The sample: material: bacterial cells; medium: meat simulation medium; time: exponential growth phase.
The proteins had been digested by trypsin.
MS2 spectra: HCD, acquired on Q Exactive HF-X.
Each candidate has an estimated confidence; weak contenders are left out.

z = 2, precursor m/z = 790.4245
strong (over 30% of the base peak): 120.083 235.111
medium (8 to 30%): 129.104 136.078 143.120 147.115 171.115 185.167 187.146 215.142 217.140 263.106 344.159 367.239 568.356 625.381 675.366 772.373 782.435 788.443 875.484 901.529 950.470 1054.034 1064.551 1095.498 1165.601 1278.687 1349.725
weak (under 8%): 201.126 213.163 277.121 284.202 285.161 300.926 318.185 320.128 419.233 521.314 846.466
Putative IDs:
* MLSSM(ox)ILYGPPGIGK: 0.75
* M(ox)LSSMILYGPPGIGK: 0.15
Matched peaks for the first candidate:
m/z 129.10: y1-H2O
m/z 136.08: Imm-Y
m/z 147.12: y1
m/z 217.14: a2
m/z 568.36: y6
m/z 788.44: y8
m/z 901.53: y9